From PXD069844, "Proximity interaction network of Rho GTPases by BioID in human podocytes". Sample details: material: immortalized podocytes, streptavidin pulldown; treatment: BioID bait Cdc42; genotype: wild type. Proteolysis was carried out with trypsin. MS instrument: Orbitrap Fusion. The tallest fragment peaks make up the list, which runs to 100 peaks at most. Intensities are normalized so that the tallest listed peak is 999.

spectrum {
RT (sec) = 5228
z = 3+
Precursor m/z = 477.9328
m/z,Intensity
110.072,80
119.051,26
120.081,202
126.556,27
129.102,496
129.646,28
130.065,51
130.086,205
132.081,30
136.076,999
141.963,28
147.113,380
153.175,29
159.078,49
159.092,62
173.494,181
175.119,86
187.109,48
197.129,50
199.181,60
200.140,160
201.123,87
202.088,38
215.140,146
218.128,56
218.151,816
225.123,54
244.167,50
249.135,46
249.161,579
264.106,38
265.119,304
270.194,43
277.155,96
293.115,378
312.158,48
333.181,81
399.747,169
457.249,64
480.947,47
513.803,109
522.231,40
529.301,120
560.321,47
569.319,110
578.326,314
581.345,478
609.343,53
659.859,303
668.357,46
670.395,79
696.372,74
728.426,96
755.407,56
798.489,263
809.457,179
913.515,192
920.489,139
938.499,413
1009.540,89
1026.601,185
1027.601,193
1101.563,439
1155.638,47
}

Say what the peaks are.
147.11 [y1]; 218.15 [y2]; 333.18 [y3]; 529.30 [y5]; 798.49 [y7]; 399.75 [y7++]; 913.52 [y8]; 1026.60 [y9]; 513.80 [y9++]; 1155.64 [y10]; 578.33 [y10++]; 659.86 [y11++]; 277.16 [b2]; 129.10 [y1-H2O]; 130.09 [y1-NH3]; 200.14 [y2-H2O]; 201.12 [y2-NH3]; 569.32 [y10-H2O++]; 249.16 [a2]; 197.13 [int. PV]; 265.12 [int. YE-CO]; 270.19 [int. LR]; 293.12 [int. YE]; 312.16 [int. PVD]; 136.08 [Imm-Y]; 1027.60 [y9 iso1]

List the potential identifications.
IYELDLRPVDAK
Reliability: very high
Not ruled out: none found